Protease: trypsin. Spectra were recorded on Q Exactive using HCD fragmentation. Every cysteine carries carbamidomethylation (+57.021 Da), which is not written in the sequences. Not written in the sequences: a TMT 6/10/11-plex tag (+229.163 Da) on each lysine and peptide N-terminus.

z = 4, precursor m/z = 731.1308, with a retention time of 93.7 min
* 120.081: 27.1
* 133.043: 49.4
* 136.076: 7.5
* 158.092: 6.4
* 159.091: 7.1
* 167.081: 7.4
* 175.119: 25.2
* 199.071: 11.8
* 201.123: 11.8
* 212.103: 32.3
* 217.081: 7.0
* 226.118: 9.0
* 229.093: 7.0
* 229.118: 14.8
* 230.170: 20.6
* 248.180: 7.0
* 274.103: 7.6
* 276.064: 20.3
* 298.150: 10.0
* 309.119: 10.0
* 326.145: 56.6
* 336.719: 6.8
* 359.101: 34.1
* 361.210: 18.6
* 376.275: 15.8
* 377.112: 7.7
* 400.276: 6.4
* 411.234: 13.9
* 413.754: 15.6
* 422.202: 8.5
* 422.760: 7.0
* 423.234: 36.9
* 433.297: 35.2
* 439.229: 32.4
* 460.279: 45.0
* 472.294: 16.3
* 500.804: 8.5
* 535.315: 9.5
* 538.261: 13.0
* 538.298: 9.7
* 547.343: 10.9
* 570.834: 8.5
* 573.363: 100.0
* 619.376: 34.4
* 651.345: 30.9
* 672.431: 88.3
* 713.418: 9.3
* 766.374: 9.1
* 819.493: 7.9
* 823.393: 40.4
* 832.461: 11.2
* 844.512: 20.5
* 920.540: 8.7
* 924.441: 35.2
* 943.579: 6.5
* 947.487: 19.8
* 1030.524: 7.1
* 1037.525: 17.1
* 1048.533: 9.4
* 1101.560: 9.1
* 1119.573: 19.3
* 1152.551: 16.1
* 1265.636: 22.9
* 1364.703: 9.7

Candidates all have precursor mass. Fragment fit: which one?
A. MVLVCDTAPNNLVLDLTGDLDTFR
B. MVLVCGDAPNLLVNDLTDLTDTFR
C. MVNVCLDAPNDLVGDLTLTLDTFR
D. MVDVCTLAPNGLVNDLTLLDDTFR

The answer is MVLVCDTAPNNLVLDLTGDLDTFR, option A.

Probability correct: 99%
Ion assignments:
- y1, 175.12
- y3, 423.23
- y4, 538.26
- y5, 651.35
- y6, 766.37
- y7, 823.39
- y8, 924.44
- y9, 1037.53
- y10, 1152.55
- y11, 1265.64
- y12, 1364.70
- b1, 361.21
- b2, 460.28
- b3, 573.36
- b4, 672.43
- b5, 832.46
- b6, 947.49
- b7, 1048.53
- b8, 1119.57
- y1-17, 158.09
- b7-18, 1030.52
- b8-18, 1101.56
- DT-18 internal, 199.07
- LD-28 internal, 201.12
- PN internal, 212.10
- DT internal, 217.08
- NN internal, 229.09
- LD internal, 229.12
- TGD internal, 274.10
- CD internal, 276.06
- PNN internal, 326.15
- CDT-18 internal, 359.10
- CDT internal, 377.11
- PNNL internal, 439.23
- PNNLV internal, 538.30
- imm(F), 120.08
- imm(C(cam)), 133.04
- cleaved tag, 230.17